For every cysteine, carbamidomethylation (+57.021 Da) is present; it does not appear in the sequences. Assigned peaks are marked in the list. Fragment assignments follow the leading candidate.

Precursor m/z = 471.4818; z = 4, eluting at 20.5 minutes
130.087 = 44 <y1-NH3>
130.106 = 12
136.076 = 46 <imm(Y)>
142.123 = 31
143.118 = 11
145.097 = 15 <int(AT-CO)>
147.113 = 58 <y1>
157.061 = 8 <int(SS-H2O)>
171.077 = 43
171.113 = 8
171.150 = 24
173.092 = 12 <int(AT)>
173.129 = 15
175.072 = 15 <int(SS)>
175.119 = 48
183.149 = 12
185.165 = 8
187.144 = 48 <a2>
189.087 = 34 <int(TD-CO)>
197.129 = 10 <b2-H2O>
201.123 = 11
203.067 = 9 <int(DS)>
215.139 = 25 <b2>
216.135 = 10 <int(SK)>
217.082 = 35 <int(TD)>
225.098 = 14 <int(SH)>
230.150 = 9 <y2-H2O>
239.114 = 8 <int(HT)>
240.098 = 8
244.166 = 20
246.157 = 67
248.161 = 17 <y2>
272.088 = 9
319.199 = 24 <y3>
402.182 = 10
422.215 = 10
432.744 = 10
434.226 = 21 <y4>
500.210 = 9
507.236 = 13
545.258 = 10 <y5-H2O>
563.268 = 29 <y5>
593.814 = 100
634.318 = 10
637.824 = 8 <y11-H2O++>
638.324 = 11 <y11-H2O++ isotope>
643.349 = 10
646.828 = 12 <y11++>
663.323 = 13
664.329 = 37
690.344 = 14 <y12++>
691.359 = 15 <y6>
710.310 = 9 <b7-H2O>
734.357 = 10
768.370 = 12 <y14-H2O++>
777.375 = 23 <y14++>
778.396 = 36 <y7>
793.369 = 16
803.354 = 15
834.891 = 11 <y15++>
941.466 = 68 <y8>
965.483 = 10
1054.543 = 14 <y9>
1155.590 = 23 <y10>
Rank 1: ITDSSSHTLYSKEDATK (0.99)
Theoretical neutral mass: 1881.8956 Da
Backbone bonds with an ion: 14 of 16
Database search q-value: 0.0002
Source protein: Transmembrane p24 trafficking protein 10 (TMED10, A0A671V0H8)
Position in protein: 56-72
Taxon: Sparus aurata
Order not fixed by the main ion series: I1-T2

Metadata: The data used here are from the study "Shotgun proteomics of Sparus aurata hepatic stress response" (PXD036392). Derived from Sparus aurata. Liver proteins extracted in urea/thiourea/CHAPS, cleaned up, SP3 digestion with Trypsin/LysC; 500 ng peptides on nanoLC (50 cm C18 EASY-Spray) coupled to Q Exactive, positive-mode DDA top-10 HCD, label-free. The digestion used trypsin. Data acquired on Q Exactive.